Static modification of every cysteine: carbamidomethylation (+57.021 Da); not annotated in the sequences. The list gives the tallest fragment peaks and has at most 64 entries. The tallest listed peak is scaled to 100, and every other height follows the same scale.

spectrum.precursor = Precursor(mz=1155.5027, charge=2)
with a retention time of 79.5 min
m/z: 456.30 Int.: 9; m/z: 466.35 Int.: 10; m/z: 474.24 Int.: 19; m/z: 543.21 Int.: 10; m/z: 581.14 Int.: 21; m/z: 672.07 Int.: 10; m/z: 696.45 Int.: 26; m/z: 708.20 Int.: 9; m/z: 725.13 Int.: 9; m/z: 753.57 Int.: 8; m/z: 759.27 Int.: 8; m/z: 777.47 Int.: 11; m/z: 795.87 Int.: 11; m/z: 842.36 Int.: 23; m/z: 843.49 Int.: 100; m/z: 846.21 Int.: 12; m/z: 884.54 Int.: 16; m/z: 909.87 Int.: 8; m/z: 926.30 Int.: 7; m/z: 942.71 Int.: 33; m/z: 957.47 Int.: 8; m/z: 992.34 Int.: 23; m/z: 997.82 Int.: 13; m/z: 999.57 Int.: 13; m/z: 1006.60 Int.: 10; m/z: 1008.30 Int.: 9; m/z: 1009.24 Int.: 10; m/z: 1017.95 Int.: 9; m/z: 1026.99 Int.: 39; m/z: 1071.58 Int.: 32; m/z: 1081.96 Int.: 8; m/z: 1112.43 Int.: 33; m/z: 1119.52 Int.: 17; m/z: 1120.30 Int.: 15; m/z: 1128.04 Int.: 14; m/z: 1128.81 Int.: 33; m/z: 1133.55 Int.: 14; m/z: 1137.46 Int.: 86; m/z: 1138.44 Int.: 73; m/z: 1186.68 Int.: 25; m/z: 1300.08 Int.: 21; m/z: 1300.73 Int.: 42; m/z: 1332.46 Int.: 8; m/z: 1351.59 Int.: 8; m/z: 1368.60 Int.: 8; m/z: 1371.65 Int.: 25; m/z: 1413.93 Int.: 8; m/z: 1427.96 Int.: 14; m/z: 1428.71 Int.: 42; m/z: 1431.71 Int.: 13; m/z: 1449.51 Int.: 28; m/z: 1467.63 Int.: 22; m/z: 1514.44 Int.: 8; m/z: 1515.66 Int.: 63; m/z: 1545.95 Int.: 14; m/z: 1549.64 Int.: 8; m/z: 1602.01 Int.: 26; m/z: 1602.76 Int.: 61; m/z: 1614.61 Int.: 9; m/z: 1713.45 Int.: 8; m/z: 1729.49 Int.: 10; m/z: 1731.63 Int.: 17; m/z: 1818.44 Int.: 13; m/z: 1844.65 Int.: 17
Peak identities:
mz,ion
466.35,y4
581.14,y5 +D
696.45,y6 +D
843.49,y7 +F
942.71,y8 +V
1071.58,y9 +E
1186.68,y10 +D
1300.73,y11 +N
1371.65,y12 +A
1428.71,y13 +G
1515.66,y14 +S
1602.76,y15 +S
1731.63,y16 +E
909.87,y17^2 +S
1026.99,y19^2 +FS
708.20,b6
1368.60,b13
1467.63,b14 +V
1614.61,b15 +F
1729.49,b16 +D
1844.65,b17 +D
1081.96,y20-18^2
474.24,b4-18
777.47,b7-18
992.34,b10-18
1351.59,b13-17
1449.51,b14-18
Candidate: EQFSSESSGANDEVFDDLEAK(+6.02) (0.99)
Modified residues: a heavy SILAC label on K21; Calculated mass: 2308.9915 Da; Share of listed intensity explained: 54%; Backbone bonds with an ion: 15 of 20; Protein match: Protein SNQ2 (SNQ2, P32568); Protein positions: 830-850; Observed mass: 2308.991 Da

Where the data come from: The biological source of the sample is Saccharomyces cerevisiae. The study seeks yeast proteins whose older copies are preferentially retained by mother cells at division, which may contribute to replicative aging. Virgin G1 cells were grown through one synchronized cycle while newly synthesized proteins were labelled with stable-isotope amino acids; mother and daughter cells were then separated and their proteomes analysed in three datasets, each fractionated. Recorded for this sample: run type: fraction series; material: daughter cells; time: one synchronized cell cycle from virgin G1 cells; fraction: 1. The digest was prepared with trypsin. Source instrument: LTQ Orbitrap. Low-resolution MS/MS; allow 0.5 m/z on fragment masses.